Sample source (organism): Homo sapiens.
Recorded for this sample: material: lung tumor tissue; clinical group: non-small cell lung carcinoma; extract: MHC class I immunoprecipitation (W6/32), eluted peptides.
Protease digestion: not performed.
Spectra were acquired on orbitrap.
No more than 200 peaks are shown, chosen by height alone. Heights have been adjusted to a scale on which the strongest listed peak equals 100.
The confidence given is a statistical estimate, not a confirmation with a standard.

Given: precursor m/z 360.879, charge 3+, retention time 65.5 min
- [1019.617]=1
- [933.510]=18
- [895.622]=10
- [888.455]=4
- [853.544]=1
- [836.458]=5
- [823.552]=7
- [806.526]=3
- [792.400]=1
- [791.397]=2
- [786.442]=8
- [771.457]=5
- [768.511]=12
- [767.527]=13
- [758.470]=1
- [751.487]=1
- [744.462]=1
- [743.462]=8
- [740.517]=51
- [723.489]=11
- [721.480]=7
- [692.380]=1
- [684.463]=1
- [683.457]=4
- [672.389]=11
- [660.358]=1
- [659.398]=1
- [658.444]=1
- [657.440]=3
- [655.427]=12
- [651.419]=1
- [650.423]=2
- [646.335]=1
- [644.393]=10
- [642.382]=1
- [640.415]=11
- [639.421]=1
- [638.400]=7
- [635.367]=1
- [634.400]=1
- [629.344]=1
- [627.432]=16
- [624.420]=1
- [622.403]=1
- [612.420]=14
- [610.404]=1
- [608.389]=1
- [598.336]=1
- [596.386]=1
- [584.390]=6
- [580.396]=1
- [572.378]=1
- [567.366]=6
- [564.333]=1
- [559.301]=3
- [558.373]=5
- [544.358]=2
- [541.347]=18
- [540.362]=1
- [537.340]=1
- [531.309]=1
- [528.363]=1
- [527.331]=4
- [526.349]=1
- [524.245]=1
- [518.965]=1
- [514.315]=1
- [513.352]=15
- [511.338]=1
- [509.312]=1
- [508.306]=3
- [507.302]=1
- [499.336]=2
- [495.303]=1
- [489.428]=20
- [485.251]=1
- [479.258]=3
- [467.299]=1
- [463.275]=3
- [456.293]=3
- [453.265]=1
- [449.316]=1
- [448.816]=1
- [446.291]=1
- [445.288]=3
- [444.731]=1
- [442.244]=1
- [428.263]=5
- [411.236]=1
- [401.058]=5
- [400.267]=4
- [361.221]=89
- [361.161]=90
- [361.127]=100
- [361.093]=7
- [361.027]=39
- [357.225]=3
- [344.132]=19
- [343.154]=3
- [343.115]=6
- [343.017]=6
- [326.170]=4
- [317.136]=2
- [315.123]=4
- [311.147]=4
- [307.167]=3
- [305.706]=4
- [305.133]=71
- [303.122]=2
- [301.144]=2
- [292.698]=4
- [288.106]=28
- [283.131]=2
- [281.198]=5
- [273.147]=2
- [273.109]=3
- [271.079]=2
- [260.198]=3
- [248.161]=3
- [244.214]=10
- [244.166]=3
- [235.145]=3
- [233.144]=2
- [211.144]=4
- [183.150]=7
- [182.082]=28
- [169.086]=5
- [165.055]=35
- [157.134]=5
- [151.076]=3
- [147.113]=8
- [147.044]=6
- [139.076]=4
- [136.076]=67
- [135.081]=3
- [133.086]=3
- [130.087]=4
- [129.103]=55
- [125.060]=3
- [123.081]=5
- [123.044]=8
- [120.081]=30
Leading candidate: KVLSRALMY
Chance of being right: 0.98
Runners-up: nothing close
Protein's organism: Homo sapiens; Precursor neutral mass: 1079.615 Da; Residues the ladder does not order: K1-R5
Fragment matches: Y immonium at 136.076, a7 at 740.517, y1 at 182.082, a6 at 627.432, b7 at 768.511, b6 at 655.427, b6-NH3 at 638.400, b5 at 584.390, b5-NH3 at 567.366, b2-NH3 at 211.144, b5²⁺ at 292.698, b7-NH3 at 751.487